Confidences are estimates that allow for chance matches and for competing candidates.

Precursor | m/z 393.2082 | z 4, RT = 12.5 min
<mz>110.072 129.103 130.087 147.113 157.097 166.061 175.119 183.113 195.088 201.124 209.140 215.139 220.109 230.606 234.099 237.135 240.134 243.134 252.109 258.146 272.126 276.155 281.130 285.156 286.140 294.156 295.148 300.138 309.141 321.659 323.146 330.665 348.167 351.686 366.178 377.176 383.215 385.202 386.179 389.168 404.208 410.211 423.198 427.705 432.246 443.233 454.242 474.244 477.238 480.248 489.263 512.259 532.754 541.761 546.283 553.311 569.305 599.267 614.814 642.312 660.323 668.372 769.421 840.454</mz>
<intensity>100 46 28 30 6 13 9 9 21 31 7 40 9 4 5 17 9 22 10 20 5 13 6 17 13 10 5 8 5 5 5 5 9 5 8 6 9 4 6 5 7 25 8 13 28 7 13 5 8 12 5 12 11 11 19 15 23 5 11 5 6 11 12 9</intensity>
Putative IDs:
1. IEVHGGHATVHGVEK (prob. 99%)
Elemental formula: C68H108N22O21
Calculated monoisotopic mass: 1568.8059 Da
Share of listed intensity explained: 73%
Bond coverage: 11 of 14
Precursor neutral mass: 1568.804 Da
Residues whose order the peaks leave open: I1-E2, G12-V13
Interpreted peaks: 110.072 is H immonium | 129.103 is y1-H2O+ | 215.139 is a2+ | 201.124 is internal TV | 147.113 is y1+ | 130.087 is y1-NH3+ | 432.246 is y4+ | 410.211 is y12+++ | 569.305 is y5+ | 243.134 is b2+ | 195.088 is internal HG | 258.146 is y2-H2O+ | 546.283 is y11++ | 285.156 is y5++ | 237.135 is internal VH | 286.140 is internal GVE | 276.155 is y2+ | 769.421 is y7+ | 614.814 is y12++ | 668.372 is y6+ | 252.109 is internal HGG | 294.156 is internal VHG | 183.113 is internal TV-H2O | 240.134 is b4++ | 348.167 is internal EVH-H2O | 840.454 is y8+ | 423.198 is internal EVHG | 366.178 is internal EVH | 209.140 is internal VH-CO | 443.233 is y13+++ | 157.097 is internal GV | 489.263 is y9++ | 323.146 is internal GGHA | 389.168 is internal HGGH

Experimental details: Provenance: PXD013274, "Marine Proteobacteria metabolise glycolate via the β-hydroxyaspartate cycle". The sample was prepared from Paracoccus denitrificans PD1222. The proteins underwent trypsin digestion. For these measurements the instrument was Q Exactive.